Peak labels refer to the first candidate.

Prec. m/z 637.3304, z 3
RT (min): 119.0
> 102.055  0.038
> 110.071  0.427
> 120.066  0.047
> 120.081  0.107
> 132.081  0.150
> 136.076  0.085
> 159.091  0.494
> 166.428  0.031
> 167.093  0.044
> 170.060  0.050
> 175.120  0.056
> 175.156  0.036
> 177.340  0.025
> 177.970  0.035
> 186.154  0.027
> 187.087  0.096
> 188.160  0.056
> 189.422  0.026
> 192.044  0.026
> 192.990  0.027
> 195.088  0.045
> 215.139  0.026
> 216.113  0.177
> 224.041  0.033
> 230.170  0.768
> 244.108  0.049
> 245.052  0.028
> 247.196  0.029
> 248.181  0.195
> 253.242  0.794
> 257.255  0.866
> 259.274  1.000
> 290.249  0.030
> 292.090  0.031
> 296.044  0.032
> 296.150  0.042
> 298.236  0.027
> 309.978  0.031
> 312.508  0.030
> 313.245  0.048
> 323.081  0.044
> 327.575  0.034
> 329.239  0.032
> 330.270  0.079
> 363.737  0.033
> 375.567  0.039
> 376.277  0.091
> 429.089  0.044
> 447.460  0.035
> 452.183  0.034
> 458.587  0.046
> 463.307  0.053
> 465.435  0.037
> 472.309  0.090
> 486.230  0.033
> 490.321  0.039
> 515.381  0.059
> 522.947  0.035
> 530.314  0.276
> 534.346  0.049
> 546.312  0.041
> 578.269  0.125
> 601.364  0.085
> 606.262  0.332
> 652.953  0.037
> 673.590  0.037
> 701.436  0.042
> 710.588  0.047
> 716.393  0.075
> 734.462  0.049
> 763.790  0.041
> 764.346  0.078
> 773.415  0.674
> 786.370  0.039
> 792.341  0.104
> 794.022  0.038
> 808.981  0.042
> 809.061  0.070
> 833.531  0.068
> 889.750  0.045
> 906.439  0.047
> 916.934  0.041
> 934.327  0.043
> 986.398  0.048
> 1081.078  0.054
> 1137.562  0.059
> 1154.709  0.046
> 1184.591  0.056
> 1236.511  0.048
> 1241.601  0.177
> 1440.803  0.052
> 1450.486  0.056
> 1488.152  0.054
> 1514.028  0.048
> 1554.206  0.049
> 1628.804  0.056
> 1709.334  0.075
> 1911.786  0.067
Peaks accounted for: y1 120.066, y10 1137.562, b2 244.108, b3 601.364, b5 773.415, b9 1184.591, b10 1241.601, y1-H2O 102.055, y2-H2O 215.139, a2 216.113, int. K[+229.1629]GD 530.314, int. PGEQGH 606.262, int. WK[+229.1629]GD 716.393, imm. H 110.071, imm. W 159.091, whole tag 230.170
Peptide: GWK[+229.1629]GDPGEQGHWIIT - tentative
Neutral mass: 1908.969 Da

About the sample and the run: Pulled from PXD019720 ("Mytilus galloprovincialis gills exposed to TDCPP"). The analysed material came from Mytilus galloprovincialis. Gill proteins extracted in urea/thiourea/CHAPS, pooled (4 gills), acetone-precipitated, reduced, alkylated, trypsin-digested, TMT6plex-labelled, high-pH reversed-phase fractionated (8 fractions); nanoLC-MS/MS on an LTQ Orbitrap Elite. Recorded for this sample: run type: fraction series; material: gills; mixed conditions: control, solvent control (acetone) and TDCPP 10 µg/L at 7 and 28 days; extract: high pH reversed-phase peptide fraction; fraction: fraction 8. The digesting enzyme was trypsin. MS instrument: LTQ Orbitrap Elite.